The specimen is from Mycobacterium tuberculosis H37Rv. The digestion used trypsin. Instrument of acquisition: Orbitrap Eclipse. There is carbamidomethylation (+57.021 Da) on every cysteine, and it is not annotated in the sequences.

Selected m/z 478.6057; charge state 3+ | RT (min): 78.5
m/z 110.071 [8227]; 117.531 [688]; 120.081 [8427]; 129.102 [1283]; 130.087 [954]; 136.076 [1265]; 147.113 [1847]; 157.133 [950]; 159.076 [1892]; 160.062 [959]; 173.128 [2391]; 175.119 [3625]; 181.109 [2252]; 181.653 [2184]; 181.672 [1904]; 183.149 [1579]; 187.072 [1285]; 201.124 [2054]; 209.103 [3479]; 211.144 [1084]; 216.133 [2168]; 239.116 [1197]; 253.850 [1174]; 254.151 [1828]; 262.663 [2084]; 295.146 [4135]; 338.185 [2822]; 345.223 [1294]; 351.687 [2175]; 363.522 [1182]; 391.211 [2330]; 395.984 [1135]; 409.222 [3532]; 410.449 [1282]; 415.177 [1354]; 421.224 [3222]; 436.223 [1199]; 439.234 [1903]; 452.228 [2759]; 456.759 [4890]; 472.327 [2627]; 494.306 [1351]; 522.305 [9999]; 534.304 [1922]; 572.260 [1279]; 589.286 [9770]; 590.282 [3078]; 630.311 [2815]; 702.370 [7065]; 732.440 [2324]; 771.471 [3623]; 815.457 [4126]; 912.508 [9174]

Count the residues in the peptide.
Its length is 12 residues.

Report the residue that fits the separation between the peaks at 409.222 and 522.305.
A difference of 113.083 is observed; it matches leucine or isoleucine (L/I), residue mass 113.084.

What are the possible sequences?
HASLLPLLHNYR
Posterior probability: 99%
Competing matches: none found

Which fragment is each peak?
110.071	imm H
136.076	imm Y
159.076	int. AS
173.128	int. SL-CO
175.119	y1
181.109	a2
183.149	int. LP-CO
201.124	int. SL
209.103	b2
211.144	int. LP
295.146	y4(2+)
338.185	y2
351.687	y5(2+)
391.211	b4-H2O
409.222	b4
452.228	y3
456.759	y7(2+)
522.305	b5
572.260	y4-NH3
589.286	y4
702.370	y5
732.440	b7
815.457	y6
912.508	y7